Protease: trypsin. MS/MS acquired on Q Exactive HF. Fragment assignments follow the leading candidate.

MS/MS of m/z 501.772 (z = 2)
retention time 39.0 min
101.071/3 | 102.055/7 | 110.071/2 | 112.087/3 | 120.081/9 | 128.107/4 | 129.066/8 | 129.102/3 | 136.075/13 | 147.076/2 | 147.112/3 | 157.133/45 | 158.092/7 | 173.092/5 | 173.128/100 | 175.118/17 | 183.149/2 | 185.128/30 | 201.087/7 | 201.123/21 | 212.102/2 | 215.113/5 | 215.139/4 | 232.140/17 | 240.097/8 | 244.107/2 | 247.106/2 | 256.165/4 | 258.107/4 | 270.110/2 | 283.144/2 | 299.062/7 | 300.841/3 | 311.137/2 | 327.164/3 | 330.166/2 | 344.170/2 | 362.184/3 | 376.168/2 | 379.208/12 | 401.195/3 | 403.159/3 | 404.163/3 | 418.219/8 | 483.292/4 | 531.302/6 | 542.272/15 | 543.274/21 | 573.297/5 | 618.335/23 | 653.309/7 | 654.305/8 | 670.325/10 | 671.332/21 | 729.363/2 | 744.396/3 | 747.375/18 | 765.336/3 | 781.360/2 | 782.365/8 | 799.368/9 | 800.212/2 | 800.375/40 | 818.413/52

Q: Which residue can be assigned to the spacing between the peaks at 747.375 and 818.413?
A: gap=71.038; residue=alanine (A); residue mass=71.037

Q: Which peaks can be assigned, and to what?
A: 818.413 y7 | 157.133 a2 | 185.128 b2 | 618.335 y5 | 747.375 y6 | 175.118 y1 | 418.219 y3 | 158.092 y1-17 | 102.055 immonium E | 531.302 y4 | 256.165 b3 | 401.195 y3-17 | 112.087 immonium R-17 | 729.363 y6-18 | 344.170 y2-17

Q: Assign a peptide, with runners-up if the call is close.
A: ALAESLGWR
Conf.: 0.99
Lower-ranked matches: none found
Probably mixed in: SLEQYFGR, charge 2, m/z 500.25; its peaks: 201.123 b2 | 232.140 y2 | 330.166 b3 | 379.208 y3 | 542.272 y4 | 670.325 y5 | 799.368 y6